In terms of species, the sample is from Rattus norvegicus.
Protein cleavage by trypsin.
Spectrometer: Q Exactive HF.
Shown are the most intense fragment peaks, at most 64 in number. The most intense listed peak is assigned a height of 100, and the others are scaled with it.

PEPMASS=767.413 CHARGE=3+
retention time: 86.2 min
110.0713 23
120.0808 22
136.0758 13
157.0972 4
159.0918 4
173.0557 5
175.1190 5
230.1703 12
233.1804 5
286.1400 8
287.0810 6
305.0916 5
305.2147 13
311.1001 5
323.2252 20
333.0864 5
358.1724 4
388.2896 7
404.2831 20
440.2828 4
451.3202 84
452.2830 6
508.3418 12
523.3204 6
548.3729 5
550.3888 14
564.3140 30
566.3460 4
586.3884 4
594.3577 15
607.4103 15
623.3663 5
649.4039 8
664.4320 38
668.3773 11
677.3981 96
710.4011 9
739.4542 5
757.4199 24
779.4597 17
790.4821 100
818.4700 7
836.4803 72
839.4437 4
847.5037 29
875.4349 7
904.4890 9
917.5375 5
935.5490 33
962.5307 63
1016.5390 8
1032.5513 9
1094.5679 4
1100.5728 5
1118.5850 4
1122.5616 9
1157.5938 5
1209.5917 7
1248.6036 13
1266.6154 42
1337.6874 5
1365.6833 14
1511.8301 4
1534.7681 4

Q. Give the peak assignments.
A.
451.3202 → y1+ +K[TMTpro]
550.3888 → y2+ +V
607.4103 → y3+ +G
664.4320 → y4+ +G
779.4597 → y5+ +D
836.4803 → y6+ +G
935.5490 → y7+ +V
404.2831 → b1+ +[TMTpro]-V
564.3140 → b2+ +C[Carbamidomethyl]
677.3981 → b3+ +I
790.4821 → b4+ +L
847.5037 → b5+ +G
962.5307 → b6+ +D
1122.5616 → b7+ +C[Carbamidomethyl]
1209.5917 → b8+ +S
1266.6154 → b9+ +G
1365.6833 → b10+ +V
818.4700 → y6-H2O+
917.5375 → y7-H2O+
1248.6036 → b9-H2O+
649.4039 → a3+
1094.5679 → a7+
1337.6874 → a10+
157.0972 → int GV
173.0557 → int GD
286.1400 → int LGD
287.0810 → int C[Carbamidomethyl]SG-H2O
305.0916 → int C[Carbamidomethyl]SG
333.0864 → int GDC[Carbamidomethyl]
305.2147 → whole tag

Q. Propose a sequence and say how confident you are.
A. [TMTpro]-VC[Carbamidomethyl]ILGDC[Carbamidomethyl]SGVVGDGGVK[TMTpro] (prob. 0.99)